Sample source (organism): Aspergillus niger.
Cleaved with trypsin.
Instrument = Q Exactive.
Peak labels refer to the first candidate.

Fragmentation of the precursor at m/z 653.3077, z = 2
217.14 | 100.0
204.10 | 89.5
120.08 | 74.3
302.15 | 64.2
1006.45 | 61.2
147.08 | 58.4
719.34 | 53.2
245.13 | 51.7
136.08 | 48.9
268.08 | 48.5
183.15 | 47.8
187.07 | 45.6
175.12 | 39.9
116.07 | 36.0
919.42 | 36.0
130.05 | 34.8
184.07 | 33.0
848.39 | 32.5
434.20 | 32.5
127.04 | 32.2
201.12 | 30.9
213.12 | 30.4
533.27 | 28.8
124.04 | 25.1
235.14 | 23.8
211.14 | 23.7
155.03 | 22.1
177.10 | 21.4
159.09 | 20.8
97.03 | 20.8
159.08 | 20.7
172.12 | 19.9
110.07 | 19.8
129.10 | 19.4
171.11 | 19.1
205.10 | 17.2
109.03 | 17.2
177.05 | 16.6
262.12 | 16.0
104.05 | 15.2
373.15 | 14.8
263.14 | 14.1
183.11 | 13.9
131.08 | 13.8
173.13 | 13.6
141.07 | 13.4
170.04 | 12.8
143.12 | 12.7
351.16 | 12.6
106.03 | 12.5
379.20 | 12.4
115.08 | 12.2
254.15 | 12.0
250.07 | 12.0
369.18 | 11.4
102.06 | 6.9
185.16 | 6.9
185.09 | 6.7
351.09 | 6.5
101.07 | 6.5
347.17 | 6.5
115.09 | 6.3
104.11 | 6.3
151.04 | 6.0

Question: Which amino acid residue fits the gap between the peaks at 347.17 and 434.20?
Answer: The peaks are 87.03 apart, matching serine (S) with residue mass 87.03.

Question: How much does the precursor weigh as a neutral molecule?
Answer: That works out to 1304.601 Da: (m/z − 1.00728) × 2.

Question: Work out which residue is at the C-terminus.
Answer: It is arginine (R).

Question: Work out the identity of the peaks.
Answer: 175.12 y1+ +R | 347.17 y3+ +GD | 434.20 y4+ +S | 533.27 y5+ +V | 719.34 y6+ +W | 848.39 y7+ +E | 919.42 y8+ +A | 1006.45 y9+ +S | 187.07 b2+ +AD | 369.18 b4-H2O+ | 159.08 a2+ | 102.06 E immonium | 159.09 W immonium

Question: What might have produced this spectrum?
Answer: ADISAEWVSGDR (very strong, 99%)

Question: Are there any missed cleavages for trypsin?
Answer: No, none.

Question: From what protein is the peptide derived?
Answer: Glutaminase GtaA (An02g13750, A0AAJ6VTL1), residues 158 to 169; it is shared, with other genes numbering 3.

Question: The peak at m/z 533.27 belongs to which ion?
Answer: That peak, m/z 533.27, is y5+: the last 5 residues (VSGDR), charge 1+.